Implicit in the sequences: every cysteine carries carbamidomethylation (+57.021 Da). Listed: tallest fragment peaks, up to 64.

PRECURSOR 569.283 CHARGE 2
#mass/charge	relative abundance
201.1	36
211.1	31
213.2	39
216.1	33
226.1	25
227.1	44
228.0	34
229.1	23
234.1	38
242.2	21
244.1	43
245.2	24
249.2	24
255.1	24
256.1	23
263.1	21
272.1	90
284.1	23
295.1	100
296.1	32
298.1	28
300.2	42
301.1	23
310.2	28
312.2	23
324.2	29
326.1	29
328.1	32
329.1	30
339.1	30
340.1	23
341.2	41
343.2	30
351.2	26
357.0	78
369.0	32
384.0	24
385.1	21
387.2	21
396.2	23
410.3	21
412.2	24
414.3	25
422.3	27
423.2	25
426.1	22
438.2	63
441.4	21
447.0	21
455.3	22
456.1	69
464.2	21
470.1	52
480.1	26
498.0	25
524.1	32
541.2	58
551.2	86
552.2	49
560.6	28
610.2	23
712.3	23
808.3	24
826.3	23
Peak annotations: none
Leading candidate: no confident match
Neutral mass: 1136.551 Da

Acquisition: Taxonomy: Bacillus subtilis subsp. subtilis NCIB 3610 = ATCC 6051 = DSM 10. The sample: strain: NCIB 3610; material: pellicle biofilm cells; time: 32 h. The digestion used trypsin. Fragmented by HCD. The fragment scans are low resolution (about ±0.5 m/z).